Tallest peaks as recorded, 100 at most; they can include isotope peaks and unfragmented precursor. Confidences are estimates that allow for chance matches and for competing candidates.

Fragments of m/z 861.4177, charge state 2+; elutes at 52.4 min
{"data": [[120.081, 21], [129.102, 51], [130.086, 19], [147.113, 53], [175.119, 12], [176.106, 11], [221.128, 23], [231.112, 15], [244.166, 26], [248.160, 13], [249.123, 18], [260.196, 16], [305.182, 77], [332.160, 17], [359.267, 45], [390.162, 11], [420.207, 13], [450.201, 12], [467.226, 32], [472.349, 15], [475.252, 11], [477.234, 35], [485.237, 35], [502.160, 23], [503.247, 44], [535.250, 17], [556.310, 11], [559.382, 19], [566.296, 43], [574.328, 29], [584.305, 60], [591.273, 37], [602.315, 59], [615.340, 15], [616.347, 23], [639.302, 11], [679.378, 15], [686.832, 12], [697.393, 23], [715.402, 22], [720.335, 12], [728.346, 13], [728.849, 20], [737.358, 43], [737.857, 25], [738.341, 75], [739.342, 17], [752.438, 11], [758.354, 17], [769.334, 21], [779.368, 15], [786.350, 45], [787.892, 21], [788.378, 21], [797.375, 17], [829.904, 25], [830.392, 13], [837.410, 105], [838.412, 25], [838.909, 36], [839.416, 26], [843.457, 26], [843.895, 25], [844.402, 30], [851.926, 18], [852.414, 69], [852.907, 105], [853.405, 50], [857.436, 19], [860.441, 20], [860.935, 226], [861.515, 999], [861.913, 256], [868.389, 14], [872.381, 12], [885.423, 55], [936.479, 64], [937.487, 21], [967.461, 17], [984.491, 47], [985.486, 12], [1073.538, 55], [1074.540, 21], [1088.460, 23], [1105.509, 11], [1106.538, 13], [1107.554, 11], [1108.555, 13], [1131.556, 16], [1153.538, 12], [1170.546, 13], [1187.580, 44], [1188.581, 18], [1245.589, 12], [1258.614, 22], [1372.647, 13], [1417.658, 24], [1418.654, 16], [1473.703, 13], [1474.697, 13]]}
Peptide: FTTNANHVVFNGDGTK (confidence 0.99)
PTMs: none | Molecular formula: C75H112N22O25 | Theoretical neutral mass: 1720.8169 Da | Intensity explained: 40% | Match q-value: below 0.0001 | From protein: WD repeat and HMG-box DNA-binding protein 1 (WDHD1, O75717) | Position in protein: 93-108
Annotation:
| m/z | ion |
|---|---|
| 120.08 | immonium F |
| 129.10 | y1-H2O |
| 130.09 | y1-NH3 |
| 147.11 | y1 |
| 221.13 | a2 |
| 231.11 | b2-H2O |
| 248.16 | y2 |
| 249.12 | b2 |
| 305.18 | y3 |
| 332.16 | b3-H2O |
| 420.21 | y4 |
| 477.23 | y5 |
| 535.25 | b5 |
| 591.27 | y6 |
| 686.83 | y13 2+ |
| 720.34 | y7-H2O |
| 728.35 | y14-H2O 2+ |
| 728.85 | y14-NH3 2+ |
| 737.36 | y14 2+ |
| 737.86 | y14 2+ iso1 |
| 738.34 | y7 |
| 739.34 | y7 iso1 |
| 758.35 | a7 |
| 769.33 | b7-NH3 |
| 779.37 | b15-H2O 2+ |
| 786.35 | b7 |
| 787.89 | y15 2+ |
| 837.41 | y8 |
| 838.41 | y8 iso1 |
| 839.42 | y8 iso2 |
| 852.41 | prec-H2O 2+ |
| 852.91 | prec-NH3 2+ |
| 853.41 | prec-NH3 2+ iso1 |
| 868.39 | b8-NH3 |
| 885.42 | b8 |
| 936.48 | y9 |
| 937.49 | y9 iso1 |
| 967.46 | b9-NH3 |
| 984.49 | b9 |
| 985.49 | b9 iso1 |
| 1073.54 | y10 |
| 1074.54 | y10 iso1 |
| 1131.56 | b10 |
| 1170.55 | y11-NH3 |
| 1187.58 | y11 |
| 1188.58 | y11 iso1 |
| 1245.59 | b11 |
| 1258.61 | y12 |
| 1372.65 | y13 |
| 1417.66 | b13 |
| 1418.65 | b13 iso1 |
| 1473.70 | y14 |
| 1474.70 | y14 iso1 |

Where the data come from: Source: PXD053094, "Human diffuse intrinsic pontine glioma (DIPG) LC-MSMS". This one is from Homo sapiens. Experimental condition: material: anti-Flag immunoprecipitate from whole-cell lysate; extract: Flag affinity pull-down, SDS-PAGE gel bands. Protein cleavage by trypsin. Instrument and fragmentation method: Q Exactive HF, HCD.